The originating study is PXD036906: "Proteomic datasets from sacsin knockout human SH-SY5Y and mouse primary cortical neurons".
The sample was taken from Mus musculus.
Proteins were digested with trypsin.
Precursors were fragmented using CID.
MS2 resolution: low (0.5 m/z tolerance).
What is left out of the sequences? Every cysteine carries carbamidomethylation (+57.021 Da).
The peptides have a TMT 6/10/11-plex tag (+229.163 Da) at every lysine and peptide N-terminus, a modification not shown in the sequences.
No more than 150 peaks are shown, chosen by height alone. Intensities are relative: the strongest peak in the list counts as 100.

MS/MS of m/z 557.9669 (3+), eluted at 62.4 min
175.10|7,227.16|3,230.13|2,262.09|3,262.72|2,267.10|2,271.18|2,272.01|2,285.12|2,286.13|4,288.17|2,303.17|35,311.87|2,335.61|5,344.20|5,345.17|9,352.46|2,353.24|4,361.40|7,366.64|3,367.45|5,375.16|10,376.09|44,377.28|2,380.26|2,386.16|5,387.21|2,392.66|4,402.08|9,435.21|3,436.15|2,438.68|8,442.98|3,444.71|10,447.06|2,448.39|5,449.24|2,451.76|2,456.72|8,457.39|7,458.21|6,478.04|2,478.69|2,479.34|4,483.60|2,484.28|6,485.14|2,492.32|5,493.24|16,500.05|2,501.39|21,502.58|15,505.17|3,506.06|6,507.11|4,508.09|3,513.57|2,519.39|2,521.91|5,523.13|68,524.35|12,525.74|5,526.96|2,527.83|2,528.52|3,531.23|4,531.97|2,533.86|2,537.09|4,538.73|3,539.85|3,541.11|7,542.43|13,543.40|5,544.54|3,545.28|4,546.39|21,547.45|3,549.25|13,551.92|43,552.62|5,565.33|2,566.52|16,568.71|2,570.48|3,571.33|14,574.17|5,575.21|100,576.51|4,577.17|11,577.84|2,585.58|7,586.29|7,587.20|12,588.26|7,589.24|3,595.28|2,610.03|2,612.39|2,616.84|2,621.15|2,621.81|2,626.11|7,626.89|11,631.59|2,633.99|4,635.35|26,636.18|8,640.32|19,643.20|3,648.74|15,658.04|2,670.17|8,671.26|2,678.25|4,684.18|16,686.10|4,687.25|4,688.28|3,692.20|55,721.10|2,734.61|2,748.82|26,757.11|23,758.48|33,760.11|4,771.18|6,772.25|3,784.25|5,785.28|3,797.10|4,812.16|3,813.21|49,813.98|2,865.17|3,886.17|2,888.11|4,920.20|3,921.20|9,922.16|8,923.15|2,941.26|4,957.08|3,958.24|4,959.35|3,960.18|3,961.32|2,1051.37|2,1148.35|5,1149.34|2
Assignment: TNNSNQNFFK (fairly high)
PTMs: only the fixed ones
Molecular formula: C68[13C]8H116N18[15N]2O22
Calculated monoisotopic mass: 1670.8782 Da
Backbone bonds with an ion: 3 of 9
Species: Mus musculus
Observed mass: 1670.879 Da
Stretches of unproven order: T1-Q6, N7-F8
Identified fragments: [(303.17, "a1"), (376.09, "y1"), (377.28, "y1 M+1"), (444.71, "b6^2+"), (523.13, "y2"), (551.92, "parent-H2O^3+"), (566.52, "b8-H2O^2+"), (575.21, "b8^2+"), (648.74, "b9^2+")]